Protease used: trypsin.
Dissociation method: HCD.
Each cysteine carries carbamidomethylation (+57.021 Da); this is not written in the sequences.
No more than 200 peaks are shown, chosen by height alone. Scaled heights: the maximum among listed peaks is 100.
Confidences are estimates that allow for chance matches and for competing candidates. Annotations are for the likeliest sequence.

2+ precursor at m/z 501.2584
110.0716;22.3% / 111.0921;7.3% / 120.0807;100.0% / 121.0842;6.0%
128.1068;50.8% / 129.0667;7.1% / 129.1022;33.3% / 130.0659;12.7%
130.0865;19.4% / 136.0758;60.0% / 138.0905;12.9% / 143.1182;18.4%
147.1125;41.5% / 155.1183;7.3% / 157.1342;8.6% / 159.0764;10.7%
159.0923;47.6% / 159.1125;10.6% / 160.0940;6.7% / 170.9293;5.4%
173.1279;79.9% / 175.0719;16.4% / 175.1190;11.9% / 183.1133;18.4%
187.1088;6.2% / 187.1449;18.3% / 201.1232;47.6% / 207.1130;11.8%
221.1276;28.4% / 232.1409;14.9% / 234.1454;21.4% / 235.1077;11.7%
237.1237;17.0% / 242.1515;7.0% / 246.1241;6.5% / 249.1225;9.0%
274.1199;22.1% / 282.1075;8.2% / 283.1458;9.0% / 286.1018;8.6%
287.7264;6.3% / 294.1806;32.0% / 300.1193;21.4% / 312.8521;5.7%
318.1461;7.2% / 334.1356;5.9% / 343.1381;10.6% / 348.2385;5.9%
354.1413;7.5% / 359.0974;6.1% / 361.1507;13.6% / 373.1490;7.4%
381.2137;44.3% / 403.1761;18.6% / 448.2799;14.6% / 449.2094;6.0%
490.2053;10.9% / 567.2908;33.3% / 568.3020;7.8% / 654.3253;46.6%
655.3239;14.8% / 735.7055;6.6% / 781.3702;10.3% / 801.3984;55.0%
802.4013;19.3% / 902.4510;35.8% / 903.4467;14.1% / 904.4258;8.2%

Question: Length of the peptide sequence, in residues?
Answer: The peptide has 8 residues.

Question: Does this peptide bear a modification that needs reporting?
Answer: No, none to report.

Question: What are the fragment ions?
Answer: y1 +K at 147.1125, y2 +F at 294.1806, y3 +S at 381.2137, y4 +W at 567.2908, y5 +S at 654.3253, y6 +F at 801.3984, y7 +T at 902.4510, b2 +VT at 201.1232, y1-H2O at 129.1022, y1-NH3 at 130.0865, b2-H2O at 183.1133, a2 at 173.1279, internal FS-CO at 207.1130, internal TF-CO at 221.1276, internal FS at 235.1077, internal SW-CO at 246.1241, internal TF at 249.1225, internal SW at 274.1199, internal SWS-H2O at 343.1381, internal SWS at 361.1507, imm(F) at 120.0807, imm(W) at 159.0923, imm(F) 13C at 121.0842, imm(W) 13C at 160.0940, y5 13C at 655.3239, y6 13C at 802.4013, y7 13C at 903.4467

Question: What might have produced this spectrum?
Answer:
* VTFSWSFK (99%)

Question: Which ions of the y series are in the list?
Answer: y1, y2, y3, y4, y5, y6 and y7.